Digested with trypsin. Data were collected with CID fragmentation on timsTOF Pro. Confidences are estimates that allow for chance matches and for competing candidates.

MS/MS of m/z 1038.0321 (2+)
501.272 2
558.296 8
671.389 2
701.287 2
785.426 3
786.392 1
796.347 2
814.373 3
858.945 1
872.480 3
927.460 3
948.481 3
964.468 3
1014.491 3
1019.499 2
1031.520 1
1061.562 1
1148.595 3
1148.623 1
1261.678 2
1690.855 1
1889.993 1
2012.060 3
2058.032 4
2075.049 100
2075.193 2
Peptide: ANM[+15.9949]PDK[+27.9949]IISLYNIGPAASR (confidence 0.75); else ANMP[+15.9949]DK[+27.9949]IISLYNIGPAASR (confidence 0.10); else other (confidence 0.15)
Measured neutral mass: 2074.050 Da
Assignments (first sequence):
2075.049 → p
558.296 → y6
927.460 → b8
785.426 → y8
814.373 → b7
948.481 → y9
1148.595 → y11
1014.491 → b9
1261.678 → y12
796.347 → b7-H2O
671.389 → y7
701.287 → b6
501.272 → y5
1889.993 → y17
1061.562 → y10